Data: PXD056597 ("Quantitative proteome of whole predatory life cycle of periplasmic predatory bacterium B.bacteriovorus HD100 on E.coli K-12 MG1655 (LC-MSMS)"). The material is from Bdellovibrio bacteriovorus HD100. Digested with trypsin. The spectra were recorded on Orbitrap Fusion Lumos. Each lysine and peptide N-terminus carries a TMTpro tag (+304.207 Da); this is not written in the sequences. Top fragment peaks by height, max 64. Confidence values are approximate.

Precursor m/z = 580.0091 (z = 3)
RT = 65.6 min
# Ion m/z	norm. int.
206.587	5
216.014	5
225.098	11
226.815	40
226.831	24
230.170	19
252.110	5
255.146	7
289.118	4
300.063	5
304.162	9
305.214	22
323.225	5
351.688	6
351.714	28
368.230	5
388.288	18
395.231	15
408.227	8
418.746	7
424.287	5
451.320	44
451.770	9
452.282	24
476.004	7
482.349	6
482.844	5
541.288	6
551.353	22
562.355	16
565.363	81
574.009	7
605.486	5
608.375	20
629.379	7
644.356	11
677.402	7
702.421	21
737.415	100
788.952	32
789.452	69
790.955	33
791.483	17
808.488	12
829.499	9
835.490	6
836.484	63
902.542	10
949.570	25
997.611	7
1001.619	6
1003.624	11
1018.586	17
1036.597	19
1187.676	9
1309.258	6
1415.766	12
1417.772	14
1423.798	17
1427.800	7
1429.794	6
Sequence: FVGEVLSHNK
Confidence: 99%
Next best: none found
Molecular formula: C67[13C]14H130N16[15N]4O21
Explained intensity: 62%
Cleavages seen: 9 of 9
From protein: Agmatinase (speB, Q6MHV0)
Identified fragments:
ion	m/z
internal SH	225.098
internal HN	252.110
intact tag	305.214
y3++	351.714
y4++	395.231
a1	424.287
y1	451.320
y5++	451.770
b1	452.282
b2	551.353
y2	565.363
prec-H2O+++	574.009
b3	608.375
b9++	644.356
y3	702.421
b4	737.415
y4	789.452
a5	808.488
b5	836.484
y5	902.542
b6	949.570
y6	1001.619
b7-H2O	1018.586
b7	1036.597
y8	1187.676